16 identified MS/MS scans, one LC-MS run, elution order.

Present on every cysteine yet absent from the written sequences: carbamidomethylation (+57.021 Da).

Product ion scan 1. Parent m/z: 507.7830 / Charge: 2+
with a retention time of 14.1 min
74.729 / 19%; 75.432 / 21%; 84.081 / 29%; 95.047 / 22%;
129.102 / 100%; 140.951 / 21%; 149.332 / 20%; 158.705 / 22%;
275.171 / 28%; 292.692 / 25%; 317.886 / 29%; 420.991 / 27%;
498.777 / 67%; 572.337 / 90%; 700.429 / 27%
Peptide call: EGQKPSIGAK
Probability: 90%
Marked peaks: 84.081 immonium K-NH3; 129.102 y1-H2O; 275.171 y3; 498.777 precursor-H2O^2; 572.337 y6; 700.429 y7

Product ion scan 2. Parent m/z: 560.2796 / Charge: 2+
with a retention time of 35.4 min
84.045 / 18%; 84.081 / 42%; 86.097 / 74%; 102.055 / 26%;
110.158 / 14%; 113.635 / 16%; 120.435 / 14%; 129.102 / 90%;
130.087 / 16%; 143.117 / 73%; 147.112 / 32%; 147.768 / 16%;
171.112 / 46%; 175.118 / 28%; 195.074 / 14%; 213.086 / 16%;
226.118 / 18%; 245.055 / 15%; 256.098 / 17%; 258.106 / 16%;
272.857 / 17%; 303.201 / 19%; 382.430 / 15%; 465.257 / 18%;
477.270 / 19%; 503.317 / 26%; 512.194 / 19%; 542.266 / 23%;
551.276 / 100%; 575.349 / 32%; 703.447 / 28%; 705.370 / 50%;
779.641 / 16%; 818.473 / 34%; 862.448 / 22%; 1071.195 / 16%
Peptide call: QETEESIGVK
Probability: 90%
Marked peaks: 84.045 immonium E-H2O; 84.081 immonium K-NH3; 86.097 immonium L/I; 102.055 immonium E; 129.102 y1-H2O; 130.087 y1-NH3; 147.112 y1; 258.106 b2; 303.201 y3; 503.317 y5; 551.276 precursor-H2O^2; 862.448 y8

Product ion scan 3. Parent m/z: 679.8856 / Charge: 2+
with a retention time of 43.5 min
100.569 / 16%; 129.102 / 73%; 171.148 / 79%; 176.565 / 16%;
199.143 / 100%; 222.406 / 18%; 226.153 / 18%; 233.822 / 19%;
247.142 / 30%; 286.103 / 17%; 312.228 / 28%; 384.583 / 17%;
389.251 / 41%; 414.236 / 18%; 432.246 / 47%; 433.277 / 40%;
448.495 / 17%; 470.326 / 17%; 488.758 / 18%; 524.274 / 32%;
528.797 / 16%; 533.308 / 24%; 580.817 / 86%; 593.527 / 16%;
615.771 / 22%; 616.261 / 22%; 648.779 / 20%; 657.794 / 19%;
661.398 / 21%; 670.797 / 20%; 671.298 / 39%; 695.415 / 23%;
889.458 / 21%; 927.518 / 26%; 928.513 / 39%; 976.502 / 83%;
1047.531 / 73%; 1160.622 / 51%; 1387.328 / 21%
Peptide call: VVIASGEKADLTR
Probability: 90%
Marked peaks: 171.148 a2; 199.143 b2; 312.228 b3; 389.251 y3; 488.758 y9^2; 524.274 y10^2; 580.817 y11^2; 976.502 y9; 1047.531 y10; 1160.622 y11

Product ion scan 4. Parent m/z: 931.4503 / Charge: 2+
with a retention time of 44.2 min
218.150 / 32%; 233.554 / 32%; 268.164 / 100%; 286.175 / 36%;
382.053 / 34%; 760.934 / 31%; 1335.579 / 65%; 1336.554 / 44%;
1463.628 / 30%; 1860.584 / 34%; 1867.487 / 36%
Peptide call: VSVLQNCEQDKDEVAK
Probability: 90%
Marked peaks: 218.150 y2; 268.164 b3-H2O; 286.175 b3; 1335.579 y11; 1463.628 y12

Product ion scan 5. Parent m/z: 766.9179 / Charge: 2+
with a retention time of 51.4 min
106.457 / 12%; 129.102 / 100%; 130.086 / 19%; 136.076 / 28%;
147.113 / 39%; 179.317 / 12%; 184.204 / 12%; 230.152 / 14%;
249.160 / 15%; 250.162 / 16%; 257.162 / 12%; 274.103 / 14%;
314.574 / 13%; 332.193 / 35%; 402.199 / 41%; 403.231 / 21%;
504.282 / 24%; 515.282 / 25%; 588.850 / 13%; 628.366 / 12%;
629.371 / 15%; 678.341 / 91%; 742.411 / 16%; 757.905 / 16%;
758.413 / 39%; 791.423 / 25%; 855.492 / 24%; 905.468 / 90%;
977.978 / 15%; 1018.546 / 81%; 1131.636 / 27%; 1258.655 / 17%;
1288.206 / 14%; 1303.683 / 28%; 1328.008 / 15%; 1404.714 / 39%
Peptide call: KTGDIINISSTAGQK
Probability: 99%
Marked peaks: 129.102 y1-H2O; 130.086 y1-NH3; 147.113 y1; 230.152 b2; 257.162 y2-H2O; 274.103 internal-TGD; 332.193 y3; 402.199 b4; 403.231 y4; 504.282 y5; 515.282 b5; 628.366 b6; 678.341 y7; 742.411 b7; 757.905 precursor-H2O^2; 758.413 precursor-NH3^2; 791.423 y8; 855.492 b8; 905.468 y9; 1018.546 y10; 1131.636 y11; 1258.655 b13; 1303.683 y13

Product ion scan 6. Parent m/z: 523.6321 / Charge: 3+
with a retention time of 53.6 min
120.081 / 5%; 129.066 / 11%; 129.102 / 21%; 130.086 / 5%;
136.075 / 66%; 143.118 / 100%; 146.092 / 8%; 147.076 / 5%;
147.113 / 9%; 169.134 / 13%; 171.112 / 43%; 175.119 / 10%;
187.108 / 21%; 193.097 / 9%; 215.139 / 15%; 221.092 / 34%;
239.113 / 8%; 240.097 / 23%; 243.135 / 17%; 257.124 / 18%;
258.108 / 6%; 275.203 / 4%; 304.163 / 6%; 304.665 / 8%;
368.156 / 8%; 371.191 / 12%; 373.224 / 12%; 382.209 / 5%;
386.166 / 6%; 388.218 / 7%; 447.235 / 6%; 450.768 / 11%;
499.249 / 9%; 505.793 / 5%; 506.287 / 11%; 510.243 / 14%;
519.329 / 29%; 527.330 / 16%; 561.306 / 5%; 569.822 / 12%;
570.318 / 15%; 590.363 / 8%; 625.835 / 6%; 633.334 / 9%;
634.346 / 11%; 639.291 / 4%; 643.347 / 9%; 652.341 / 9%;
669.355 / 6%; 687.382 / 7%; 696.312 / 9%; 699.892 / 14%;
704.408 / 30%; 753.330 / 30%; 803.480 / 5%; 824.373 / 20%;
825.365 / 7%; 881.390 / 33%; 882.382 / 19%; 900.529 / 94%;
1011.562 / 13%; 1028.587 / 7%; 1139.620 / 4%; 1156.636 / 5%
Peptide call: AVIEQQPVNAPFKK
Probability: 99%
Marked peaks: 120.081 immonium F; 129.102 y1-H2O; 130.086 y1-NH3; 143.118 a2; 147.113 y1; 171.112 b2; 215.139 internal-IE-CO; 240.097 internal-EQ-H2O; 243.135 internal-IE; 257.124 internal-QQ; 258.108 internal-EQ; 368.156 internal-EQQ-H2O; 371.191 internal-IEQ; 373.224 internal-PFK; 382.209 internal-PVNA; 386.166 internal-EQQ; 450.768 y8^2; 499.249 internal-IEQQ; 506.287 y9-NH3^2; 519.329 y4; 570.318 y10-NH3^2; 590.363 y5; 634.346 y11-H2O^2; 643.347 y11^2; 669.355 b6; 687.382 y6-NH3; 699.892 y12^2; 704.408 y6; 803.480 y7; 900.529 y8; 1011.562 y9-NH3; 1028.587 y9; 1139.620 y10-NH3; 1156.636 y10
Probably mixed in: YGAGGEGFMR (2+), giving 175.119 y1; 221.092 b2; 639.291 y5; 696.312 y6; 753.330 y7; 824.373 y8; 881.390 y9

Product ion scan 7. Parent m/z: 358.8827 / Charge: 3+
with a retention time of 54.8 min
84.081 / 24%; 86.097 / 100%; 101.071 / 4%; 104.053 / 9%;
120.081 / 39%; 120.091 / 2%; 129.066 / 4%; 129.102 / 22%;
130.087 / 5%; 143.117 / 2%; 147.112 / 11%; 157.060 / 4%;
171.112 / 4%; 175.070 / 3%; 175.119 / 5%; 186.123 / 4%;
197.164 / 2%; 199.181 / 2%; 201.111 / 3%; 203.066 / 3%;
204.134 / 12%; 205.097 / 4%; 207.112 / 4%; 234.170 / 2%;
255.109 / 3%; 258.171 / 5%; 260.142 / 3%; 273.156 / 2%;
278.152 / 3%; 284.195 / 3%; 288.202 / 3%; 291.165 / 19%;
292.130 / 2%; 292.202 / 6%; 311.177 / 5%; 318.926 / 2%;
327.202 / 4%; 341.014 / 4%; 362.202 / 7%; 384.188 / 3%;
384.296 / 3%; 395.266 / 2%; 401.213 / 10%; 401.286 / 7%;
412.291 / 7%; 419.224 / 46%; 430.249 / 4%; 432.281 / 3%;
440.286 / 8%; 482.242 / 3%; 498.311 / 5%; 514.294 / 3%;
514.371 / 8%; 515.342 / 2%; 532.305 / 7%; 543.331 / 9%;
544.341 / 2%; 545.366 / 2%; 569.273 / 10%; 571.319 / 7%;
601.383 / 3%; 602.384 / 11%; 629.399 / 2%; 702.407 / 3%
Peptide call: MKIGIIGASGK
Probability: 99%
Marked peaks: 84.081 immonium K-NH3; 86.097 immonium L/I; 101.071 internal-GA-CO; 104.053 immonium M; 129.066 internal-GA; 129.102 y1-H2O; 130.087 y1-NH3; 143.117 internal-IG-CO; 147.112 y1; 171.112 internal-IG; 186.123 y2-H2O; 201.111 y5-H2O^2; 204.134 y2; 207.112 b4-NH3^2; 260.142 b2; 273.156 y3-H2O; 284.195 internal-IGI; 291.165 y3; 362.202 y4; 401.213 y5-H2O; 412.291 internal-KIGI; 419.224 y5; 430.249 b4; 514.294 y6-H2O; 532.305 y6; 543.331 b5; 702.407 y8

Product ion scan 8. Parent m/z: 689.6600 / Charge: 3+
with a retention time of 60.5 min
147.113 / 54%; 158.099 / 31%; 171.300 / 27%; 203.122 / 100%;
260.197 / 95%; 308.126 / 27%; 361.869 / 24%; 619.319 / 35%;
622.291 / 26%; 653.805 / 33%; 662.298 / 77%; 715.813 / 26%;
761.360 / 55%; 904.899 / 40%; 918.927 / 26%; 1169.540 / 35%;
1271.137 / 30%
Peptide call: MVADHQM[Oxidation]LLNHVGDDDLK
Probability: 85%
Marked peaks: 147.113 y1; 203.122 a2; 260.197 y2; 653.805 b11^2; 662.298 y6; 761.360 y7; 918.927 y16^2; 1169.540 b10

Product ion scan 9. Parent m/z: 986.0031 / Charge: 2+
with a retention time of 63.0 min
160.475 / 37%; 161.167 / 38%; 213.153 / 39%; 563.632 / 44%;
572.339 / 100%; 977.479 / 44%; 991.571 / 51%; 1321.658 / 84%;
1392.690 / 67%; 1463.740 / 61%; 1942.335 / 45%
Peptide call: VGFGFAAGGSEFGSKPAEKK
Probability: 90%
Marked peaks: 572.339 y5; 977.479 precursor-NH3^2; 991.571 y9; 1321.658 y13; 1392.690 y14; 1463.740 y15

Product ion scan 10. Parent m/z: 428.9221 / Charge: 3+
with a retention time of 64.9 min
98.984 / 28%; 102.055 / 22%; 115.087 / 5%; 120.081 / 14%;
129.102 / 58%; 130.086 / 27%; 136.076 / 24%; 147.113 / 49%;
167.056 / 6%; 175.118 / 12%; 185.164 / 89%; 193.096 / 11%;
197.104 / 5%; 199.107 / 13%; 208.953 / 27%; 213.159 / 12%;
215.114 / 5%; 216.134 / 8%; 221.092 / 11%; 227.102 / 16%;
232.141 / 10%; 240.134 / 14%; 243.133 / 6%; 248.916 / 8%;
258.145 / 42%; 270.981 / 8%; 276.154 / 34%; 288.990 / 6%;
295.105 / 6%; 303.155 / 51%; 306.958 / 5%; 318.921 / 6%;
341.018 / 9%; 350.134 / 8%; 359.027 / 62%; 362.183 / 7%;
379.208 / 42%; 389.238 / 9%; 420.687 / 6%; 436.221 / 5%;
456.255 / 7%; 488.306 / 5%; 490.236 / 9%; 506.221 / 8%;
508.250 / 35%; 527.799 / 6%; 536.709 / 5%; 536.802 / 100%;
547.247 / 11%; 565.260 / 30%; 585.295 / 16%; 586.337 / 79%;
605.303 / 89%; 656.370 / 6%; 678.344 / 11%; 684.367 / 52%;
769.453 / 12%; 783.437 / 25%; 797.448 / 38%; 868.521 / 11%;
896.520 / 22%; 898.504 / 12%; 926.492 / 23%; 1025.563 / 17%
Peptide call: LVGRIEEVIEK
Probability: 99%
Marked peaks: 102.055 immonium E; 129.102 y1-H2O; 130.086 y1-NH3; 147.113 y1; 185.164 a2; 213.159 b2; 258.145 y2-H2O; 276.154 y2; 389.238 y3; 456.255 internal-GRIE; 488.306 y4; 527.799 y9-H2O^2; 536.802 y9^2; 586.337 y10^2; 769.453 a7; 797.448 b7; 868.521 a8; 896.520 b8
Probably mixed in: SKGYEIPEFGR (3+), giving 175.118 y1; 216.134 b2; 232.141 y2; 379.208 y3; 436.221 b4; 508.250 y4; 565.260 b5; 605.303 y5; 678.344 b6

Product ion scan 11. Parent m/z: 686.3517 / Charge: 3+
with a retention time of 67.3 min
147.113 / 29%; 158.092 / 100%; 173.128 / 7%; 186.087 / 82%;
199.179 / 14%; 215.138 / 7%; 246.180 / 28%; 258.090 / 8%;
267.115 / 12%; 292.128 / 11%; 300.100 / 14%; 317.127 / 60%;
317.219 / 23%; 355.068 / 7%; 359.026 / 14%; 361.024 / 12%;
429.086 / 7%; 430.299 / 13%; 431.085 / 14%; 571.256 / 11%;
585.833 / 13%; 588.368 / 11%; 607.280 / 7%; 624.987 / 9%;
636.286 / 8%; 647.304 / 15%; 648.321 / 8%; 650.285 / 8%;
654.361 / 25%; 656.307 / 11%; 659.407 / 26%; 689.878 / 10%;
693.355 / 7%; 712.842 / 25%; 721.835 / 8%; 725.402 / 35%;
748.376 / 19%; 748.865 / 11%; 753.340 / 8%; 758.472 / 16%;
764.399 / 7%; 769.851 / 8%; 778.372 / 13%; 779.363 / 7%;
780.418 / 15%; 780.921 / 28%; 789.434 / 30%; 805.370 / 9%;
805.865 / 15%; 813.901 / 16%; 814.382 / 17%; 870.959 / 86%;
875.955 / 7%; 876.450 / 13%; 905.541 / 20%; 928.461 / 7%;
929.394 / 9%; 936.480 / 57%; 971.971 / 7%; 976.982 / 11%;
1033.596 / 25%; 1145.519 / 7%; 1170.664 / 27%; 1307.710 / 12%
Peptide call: NAMYQAAHHQFVASALAVK
Probability: 99%
Marked peaks: 147.113 y1; 158.092 a2; 186.087 b2; 246.180 y2; 292.128 internal-YQ; 300.100 b3-NH3; 317.127 b3; 317.219 y3; 430.299 y4; 585.833 y11^2; 588.368 y6; 650.285 b11^2; 654.361 y12^2; 659.407 y7; 689.878 y13^2; 725.402 y14^2; 758.472 y8; 769.851 b14-H2O^2; 780.418 y15-H2O^2; 780.921 y15-NH3^2; 789.434 y15^2; 805.370 b15-H2O^2; 805.865 b15-NH3^2; 814.382 b15^2; 870.959 y16^2; 905.541 y9; 936.480 y17^2; 1033.596 y10; 1170.664 y11; 1307.710 y12

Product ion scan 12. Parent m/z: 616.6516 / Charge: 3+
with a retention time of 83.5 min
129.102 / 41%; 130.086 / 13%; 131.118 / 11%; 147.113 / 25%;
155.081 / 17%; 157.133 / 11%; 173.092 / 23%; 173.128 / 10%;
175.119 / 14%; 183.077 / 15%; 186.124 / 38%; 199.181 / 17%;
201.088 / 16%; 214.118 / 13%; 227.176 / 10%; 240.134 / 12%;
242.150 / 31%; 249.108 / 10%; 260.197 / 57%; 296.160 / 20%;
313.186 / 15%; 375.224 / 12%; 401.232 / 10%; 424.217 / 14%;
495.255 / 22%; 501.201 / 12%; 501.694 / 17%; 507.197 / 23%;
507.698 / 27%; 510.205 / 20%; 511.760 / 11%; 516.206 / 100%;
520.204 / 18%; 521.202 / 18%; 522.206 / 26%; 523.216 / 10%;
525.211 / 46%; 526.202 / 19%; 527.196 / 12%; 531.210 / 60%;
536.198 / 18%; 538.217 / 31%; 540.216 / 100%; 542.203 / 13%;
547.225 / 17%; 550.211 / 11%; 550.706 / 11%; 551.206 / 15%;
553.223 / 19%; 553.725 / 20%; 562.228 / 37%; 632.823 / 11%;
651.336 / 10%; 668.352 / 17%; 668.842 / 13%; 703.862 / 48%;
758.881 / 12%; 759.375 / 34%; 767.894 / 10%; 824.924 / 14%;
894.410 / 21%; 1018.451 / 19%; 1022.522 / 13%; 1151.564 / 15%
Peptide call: EALQAAIEKNEFEDIK
Probability: 99%
Marked peaks: 129.102 y1-H2O; 130.086 y1-NH3; 147.113 y1; 173.092 a2; 183.077 b2-H2O; 201.088 b2; 260.197 y2; 296.160 b3-H2O; 313.186 internal-ALQ; 375.224 y3; 424.217 b4-H2O; 495.255 b5-H2O; 511.760 y8^2; 520.204 internal-NEFE; 632.823 y10^2; 651.336 y5; 668.352 y11^2; 703.862 y12^2; 758.881 y13-H2O^2; 759.375 y13-NH3^2; 767.894 y13^2; 894.410 y7; 1022.522 y8; 1151.564 y9

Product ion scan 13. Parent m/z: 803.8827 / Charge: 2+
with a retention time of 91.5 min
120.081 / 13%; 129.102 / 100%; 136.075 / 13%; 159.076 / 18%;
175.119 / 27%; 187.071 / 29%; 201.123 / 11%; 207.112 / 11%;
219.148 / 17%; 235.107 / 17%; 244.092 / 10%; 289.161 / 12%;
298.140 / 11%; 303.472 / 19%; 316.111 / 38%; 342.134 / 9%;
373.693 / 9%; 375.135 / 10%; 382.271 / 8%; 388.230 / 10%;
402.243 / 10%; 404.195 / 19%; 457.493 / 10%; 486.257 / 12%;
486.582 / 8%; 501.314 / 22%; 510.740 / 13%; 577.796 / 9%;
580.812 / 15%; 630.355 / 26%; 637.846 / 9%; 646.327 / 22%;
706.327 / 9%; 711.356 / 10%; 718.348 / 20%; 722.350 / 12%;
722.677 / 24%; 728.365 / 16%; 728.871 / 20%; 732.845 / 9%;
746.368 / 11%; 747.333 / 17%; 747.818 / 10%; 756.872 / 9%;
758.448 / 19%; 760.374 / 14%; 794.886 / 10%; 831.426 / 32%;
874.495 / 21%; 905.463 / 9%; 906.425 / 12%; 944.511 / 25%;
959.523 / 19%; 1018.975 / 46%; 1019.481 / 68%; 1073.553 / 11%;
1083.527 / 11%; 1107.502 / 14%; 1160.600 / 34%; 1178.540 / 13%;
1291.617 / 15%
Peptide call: DAEMSEWKELVNR
Probability: 99%
Marked peaks: 159.076 a2; 175.119 y1; 187.071 b2; 289.161 y2; 316.111 b3; 388.230 y3; 501.314 y4; 580.812 y9^2; 630.355 y5; 646.327 y10^2; 746.368 y12^2; 758.448 y6; 1160.600 y9

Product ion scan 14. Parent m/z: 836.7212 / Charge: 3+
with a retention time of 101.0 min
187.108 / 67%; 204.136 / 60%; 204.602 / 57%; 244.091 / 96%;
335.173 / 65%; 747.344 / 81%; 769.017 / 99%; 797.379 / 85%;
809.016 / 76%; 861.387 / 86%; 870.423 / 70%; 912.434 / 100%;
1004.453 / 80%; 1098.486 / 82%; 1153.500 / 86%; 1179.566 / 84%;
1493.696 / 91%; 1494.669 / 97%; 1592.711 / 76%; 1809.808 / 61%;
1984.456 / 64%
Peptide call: SVQDAGQTEVAQDTAHYIQMMGK
Probability: 90%
Marked peaks: 187.108 b2; 204.136 y2; 244.091 internal-QD; 335.173 y3; 747.344 y13^2; 861.387 y15^2; 870.423 y7; 1004.453 y18^2; 1179.566 y10; 1493.696 y13

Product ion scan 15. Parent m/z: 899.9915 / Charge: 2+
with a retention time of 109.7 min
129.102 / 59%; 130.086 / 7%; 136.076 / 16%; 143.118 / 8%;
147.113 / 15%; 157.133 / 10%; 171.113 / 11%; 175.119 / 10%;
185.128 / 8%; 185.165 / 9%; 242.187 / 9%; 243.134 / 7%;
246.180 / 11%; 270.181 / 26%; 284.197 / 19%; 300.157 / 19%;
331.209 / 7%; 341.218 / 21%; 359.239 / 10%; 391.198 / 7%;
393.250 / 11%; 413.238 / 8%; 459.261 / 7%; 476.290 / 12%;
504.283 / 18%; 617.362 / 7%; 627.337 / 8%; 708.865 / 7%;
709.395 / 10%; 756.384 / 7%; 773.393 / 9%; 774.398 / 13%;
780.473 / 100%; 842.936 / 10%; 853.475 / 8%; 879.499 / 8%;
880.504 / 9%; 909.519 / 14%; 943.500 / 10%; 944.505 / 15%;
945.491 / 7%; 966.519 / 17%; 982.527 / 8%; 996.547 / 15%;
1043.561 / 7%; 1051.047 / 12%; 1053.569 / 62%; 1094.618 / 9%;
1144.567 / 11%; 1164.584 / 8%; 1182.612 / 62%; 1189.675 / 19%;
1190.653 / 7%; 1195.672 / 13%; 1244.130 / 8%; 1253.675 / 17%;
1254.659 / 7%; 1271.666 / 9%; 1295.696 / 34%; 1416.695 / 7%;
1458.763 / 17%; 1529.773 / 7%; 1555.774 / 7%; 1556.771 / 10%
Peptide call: GVLAYIEGSEPGPAVALR
Probability: 99%
Marked peaks: 129.102 a2; 136.076 immonium Y; 143.118 internal-AV-CO; 157.133 internal-LA-CO; 171.113 internal-AV; 175.119 y1; 185.128 internal-LA; 242.187 a3; 243.134 internal-IE; 270.181 b3; 284.197 internal-VLA; 300.157 internal-IEG; 341.218 b4; 359.239 y3; 476.290 a5; 504.283 b5; 617.362 b6; 780.473 y8; 909.519 y9; 996.547 y10; 1053.569 y11; 1182.612 y12; 1295.696 y13; 1458.763 y14

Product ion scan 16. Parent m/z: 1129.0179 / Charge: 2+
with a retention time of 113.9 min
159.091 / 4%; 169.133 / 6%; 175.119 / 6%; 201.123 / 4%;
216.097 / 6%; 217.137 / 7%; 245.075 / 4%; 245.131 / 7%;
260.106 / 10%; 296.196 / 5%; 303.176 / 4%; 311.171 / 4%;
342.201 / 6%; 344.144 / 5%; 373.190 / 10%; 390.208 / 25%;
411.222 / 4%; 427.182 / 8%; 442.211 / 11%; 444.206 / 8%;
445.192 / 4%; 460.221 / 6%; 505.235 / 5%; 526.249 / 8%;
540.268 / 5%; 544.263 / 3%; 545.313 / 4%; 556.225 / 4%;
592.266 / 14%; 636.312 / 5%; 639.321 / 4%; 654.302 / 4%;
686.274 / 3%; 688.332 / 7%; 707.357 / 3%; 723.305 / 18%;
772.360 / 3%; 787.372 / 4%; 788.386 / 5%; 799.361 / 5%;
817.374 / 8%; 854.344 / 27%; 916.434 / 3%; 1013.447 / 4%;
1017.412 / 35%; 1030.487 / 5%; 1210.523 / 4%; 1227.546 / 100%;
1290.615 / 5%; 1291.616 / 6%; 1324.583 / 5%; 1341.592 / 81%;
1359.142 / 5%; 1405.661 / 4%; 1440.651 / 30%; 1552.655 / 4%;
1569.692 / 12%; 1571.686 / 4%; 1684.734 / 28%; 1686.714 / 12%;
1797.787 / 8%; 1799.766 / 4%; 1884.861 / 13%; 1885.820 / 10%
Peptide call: LMQSLDEVNPIYMMSDSGAR
Probability: 99%
Marked peaks: 175.119 y1; 201.123 internal-SL; 216.097 internal-QS; 217.137 a2; 245.075 internal-DE; 245.131 b2; 260.106 internal-MQ; 303.176 y3; 311.171 internal-VNP; 344.144 internal-DEV; 373.190 b3; 390.208 y4; 442.211 b4-H2O; 444.206 internal-QSLD; 445.192 internal-SLDE; 460.221 b4; 505.235 y5; 592.266 y6; 688.332 b6; 723.305 y7; 799.361 b7-H2O; 817.374 b7; 854.344 y8; 916.434 b8; 1013.447 b9-NH3; 1017.412 y9; 1030.487 b9; 1210.523 y11-NH3; 1227.546 y11; 1341.592 y12; 1440.651 y13; 1552.655 y14-NH3; 1569.692 y14; 1684.734 y15; 1797.787 y16; 1884.861 y17

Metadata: The sample derives from Bacillus atrophaeus ATCC 9372. Sample details: strain: ATCC 9372; material: spores; extract: SDS-PAGE single band, trypsin digest. The digestion used trypsin. Run on Q Exactive HF.